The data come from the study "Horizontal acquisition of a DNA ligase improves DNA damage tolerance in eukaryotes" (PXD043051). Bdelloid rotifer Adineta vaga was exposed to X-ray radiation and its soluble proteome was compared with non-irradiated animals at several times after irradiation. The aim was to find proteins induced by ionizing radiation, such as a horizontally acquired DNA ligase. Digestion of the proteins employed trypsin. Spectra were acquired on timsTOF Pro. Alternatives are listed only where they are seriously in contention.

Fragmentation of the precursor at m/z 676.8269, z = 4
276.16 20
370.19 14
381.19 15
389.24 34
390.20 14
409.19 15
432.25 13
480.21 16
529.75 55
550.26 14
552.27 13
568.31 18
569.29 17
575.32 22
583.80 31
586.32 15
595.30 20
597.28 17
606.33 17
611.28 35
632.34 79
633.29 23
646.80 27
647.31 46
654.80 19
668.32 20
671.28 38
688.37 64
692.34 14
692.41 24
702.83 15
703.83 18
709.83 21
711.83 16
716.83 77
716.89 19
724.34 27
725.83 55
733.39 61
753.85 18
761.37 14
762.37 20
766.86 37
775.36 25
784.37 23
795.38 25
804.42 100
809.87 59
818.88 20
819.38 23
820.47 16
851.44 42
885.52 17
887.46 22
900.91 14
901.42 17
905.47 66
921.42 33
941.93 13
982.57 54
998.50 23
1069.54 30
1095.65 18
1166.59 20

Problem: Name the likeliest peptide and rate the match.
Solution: AEAHFDIHHYAGTVSYTATGWLEK
ID confidence: secure, 99%
Alternative assignments: -

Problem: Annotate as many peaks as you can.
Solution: y2 = 276.16 | y3 = 389.24 | y4 = 575.32 | y5 = 632.34 | y6 = 733.39 | y7 = 804.42 | y8 = 905.47 | y16 3+ = 595.30 | b4 = 409.19 | b6 = 671.28 | b7 = 784.37 | b8 = 921.42 | b9 2+ = 529.75 | b10 2+ = 611.28 | b11 2+ = 646.80 | b13 2+ = 725.83 | b14 2+ = 775.36 | b15 2+ = 818.88 | y8-H2O = 887.46 | y10-H2O 2+ = 569.29 | b13-H2O 2+ = 716.83 | b15-H2O 2+ = 809.87 | b17-H2O 2+ = 941.93 | a4 = 381.19 | b15 2+ 13C = 819.38
Probable co-eluting peptide: WPAFYNALSQR, charge 2, m/z 676.84; its peaks: y6 = 688.37 | y7 = 851.44 | y8 = 998.50 | y9 = 1069.54 | y10 = 1166.59